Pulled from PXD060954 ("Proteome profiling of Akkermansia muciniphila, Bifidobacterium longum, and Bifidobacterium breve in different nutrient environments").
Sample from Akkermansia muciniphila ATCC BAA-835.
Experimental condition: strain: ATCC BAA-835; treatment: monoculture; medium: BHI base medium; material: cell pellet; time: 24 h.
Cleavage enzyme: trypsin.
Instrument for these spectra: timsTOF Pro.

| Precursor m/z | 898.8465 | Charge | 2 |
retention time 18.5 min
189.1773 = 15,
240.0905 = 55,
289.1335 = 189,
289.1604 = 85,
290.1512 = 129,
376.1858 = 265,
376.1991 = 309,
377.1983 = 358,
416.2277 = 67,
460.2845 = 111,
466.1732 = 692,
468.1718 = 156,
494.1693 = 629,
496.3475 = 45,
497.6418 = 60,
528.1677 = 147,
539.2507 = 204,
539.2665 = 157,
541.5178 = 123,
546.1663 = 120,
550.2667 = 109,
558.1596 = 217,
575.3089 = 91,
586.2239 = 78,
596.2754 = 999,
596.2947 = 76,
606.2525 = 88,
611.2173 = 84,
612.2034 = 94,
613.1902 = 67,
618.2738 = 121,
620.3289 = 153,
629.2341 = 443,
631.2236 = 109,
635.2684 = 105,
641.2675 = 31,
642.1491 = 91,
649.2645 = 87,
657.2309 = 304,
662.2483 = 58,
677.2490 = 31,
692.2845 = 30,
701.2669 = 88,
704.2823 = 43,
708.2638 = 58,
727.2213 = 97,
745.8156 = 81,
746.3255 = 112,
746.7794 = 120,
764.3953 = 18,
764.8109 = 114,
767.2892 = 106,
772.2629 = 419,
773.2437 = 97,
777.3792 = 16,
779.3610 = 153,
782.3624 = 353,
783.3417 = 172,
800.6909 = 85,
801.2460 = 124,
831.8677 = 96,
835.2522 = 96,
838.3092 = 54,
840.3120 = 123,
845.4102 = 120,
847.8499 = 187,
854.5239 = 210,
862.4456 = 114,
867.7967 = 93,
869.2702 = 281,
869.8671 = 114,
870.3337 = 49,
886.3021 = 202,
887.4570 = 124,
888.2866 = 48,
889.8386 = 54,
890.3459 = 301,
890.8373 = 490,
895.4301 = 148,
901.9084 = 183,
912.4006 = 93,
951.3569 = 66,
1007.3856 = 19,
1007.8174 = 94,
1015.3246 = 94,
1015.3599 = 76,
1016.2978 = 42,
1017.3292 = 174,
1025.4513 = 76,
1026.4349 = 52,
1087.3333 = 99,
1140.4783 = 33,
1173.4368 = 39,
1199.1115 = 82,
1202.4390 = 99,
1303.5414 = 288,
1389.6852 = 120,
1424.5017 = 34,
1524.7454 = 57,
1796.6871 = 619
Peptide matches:
#1 VC(+47.98)GWYDNEWGYSNR | fairly high, 85%
Formula: C78H101N21O27S
Mass error: -6.2 ppm
Share of listed intensity explained: 37%
Backbone bonds with an ion: 9 of 13
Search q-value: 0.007
Protein: Glyceraldehyde-3-phosphate dehydrogenase (Amuc_1417, B2UKW7)
Location: 308-321
Precursor neutral mass: 1795.678 Da
Residues the ladder does not order: V1-W4, N13-R14
Fragment ions:
289.1604: y2
376.1991: y3
539.2507: y4
596.2754: y5
782.3624: y6
1025.4513: y8
1140.4783: y9
1303.5414: y10
494.1693: b4
657.2309: b5
772.2629: b6
886.3021: b7
1015.3599: b8
764.8109: y12-H2O^2
840.3120: y13-H2O^2
869.2702: b7-NH3
466.1732: a4
889.8386: prec-H2O^2
890.3459: prec-NH3^2